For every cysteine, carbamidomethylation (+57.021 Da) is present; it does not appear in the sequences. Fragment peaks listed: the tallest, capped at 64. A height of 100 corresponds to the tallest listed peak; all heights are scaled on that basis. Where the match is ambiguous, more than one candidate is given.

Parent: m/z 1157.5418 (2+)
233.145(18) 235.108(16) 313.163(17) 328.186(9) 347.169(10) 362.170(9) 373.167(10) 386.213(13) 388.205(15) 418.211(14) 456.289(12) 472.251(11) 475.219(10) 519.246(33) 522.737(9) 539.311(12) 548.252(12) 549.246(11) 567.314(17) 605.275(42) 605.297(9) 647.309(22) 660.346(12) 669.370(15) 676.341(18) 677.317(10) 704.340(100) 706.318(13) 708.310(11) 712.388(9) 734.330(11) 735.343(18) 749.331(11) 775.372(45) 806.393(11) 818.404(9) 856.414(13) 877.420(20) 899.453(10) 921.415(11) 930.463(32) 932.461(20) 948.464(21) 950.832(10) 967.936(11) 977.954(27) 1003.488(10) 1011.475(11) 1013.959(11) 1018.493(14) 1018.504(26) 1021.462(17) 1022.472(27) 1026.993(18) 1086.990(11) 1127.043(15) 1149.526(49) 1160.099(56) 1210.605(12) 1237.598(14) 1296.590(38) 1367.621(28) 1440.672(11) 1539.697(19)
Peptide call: DFVWGVATAAFQTEGSQTADGR
Estimated confidence: 0.99
PTMs: none
Molecular formula: C101H148N28O35
Calculated monoisotopic mass: 2313.0662 Da
Share of listed intensity explained: 42%
Bond coverage: 14 of 21
Protein: Beta-glucosidase (CCNA_02220, A0A0H3C9V1)
Position in protein: 44-65
Measured neutral mass: 2313.069 Da
Order taken from the database: D1-V3, T8-A9, T13-G15, D20-R22
Explained peaks:
ion	m/z
y3+	347.169
y4+	418.211
y5+	519.246
y6+	647.309
y7+	734.330
y10+	1021.462
y11+	1149.526
y12+	1296.590
y13+	1367.621
y15+	1539.697
b3+	362.170
b4+	548.252
b5+	605.275
b6+	704.340
b7+	775.372
b10+	1018.504
y19-H2O++	967.936
a2+	235.108

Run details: The material is from Caulobacter vibrioides NA1000. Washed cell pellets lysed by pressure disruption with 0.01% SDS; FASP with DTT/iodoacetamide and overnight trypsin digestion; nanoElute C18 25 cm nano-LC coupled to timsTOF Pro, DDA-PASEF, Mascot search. Recorded for this sample: strain: NA1000; material: whole cells. Digested with trypsin. These spectra were measured on timsTOF Pro.